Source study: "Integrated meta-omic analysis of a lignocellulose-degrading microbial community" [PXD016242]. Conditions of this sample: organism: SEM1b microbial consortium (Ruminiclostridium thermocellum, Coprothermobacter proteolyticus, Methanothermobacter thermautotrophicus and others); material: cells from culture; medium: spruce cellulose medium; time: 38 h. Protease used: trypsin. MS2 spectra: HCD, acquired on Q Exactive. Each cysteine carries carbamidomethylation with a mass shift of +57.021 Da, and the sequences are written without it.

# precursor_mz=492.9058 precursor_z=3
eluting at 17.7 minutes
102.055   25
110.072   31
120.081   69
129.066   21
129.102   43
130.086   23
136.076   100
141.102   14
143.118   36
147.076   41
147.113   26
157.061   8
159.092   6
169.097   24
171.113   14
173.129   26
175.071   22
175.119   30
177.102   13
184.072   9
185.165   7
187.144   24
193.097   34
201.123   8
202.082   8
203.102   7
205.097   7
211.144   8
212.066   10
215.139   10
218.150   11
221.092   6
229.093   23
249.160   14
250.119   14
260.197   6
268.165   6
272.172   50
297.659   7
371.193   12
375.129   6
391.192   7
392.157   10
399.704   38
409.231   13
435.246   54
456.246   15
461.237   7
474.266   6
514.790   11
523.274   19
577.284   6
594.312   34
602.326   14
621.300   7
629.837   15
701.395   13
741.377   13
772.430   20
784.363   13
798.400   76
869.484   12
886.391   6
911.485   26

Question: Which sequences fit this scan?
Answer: {"SSNNYLGFANHPR": 0.99}

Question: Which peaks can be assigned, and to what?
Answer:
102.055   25 unassigned
110.072   31 immonium H
120.081   69 immonium F
129.066   21 unassigned
129.102   43 unassigned
130.086   23 unassigned
136.076   100 immonium Y
141.102   14 unassigned
143.118   36 internal-LG-CO
147.076   41 a2
147.113   26 unassigned
157.061   8 b2-H2O
159.092   6 unassigned
169.097   24 unassigned
171.113   14 internal-LG
173.129   26 unassigned
175.071   22 b2
175.119   30 y1
177.102   13 internal-GF-CO
184.072   9 internal-SN-H2O
185.165   7 unassigned
187.144   24 unassigned
193.097   34 unassigned
201.123   8 unassigned
202.082   8 internal-SN
203.102   7 unassigned
205.097   7 internal-GF
211.144   8 unassigned
212.066   10 unassigned
215.139   10 unassigned
218.150   11 unassigned
221.092   6 unassigned
229.093   23 internal-NN
249.160   14 unassigned
250.119   14 unassigned
260.197   6 unassigned
268.165   6 unassigned
272.172   50 y2
297.659   7 y5++
371.193   12 y6++
375.129   6 unassigned
391.192   7 y7-NH3++
392.157   10 internal-NNY
399.704   38 y7++
409.231   13 y3
435.246   54 unassigned
456.246   15 y8++
461.237   7 unassigned
474.266   6 unassigned
514.790   11 unassigned
523.274   19 y4
577.284   6 y5-NH3
594.312   34 y5
602.326   14 unassigned
621.300   7 unassigned
629.837   15 unassigned
701.395   13 unassigned
741.377   13 y6
772.430   20 unassigned
784.363   13 unassigned
798.400   76 y7
869.484   12 unassigned
886.391   6 unassigned
911.485   26 y8

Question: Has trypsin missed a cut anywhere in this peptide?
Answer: Missed cleavages: none.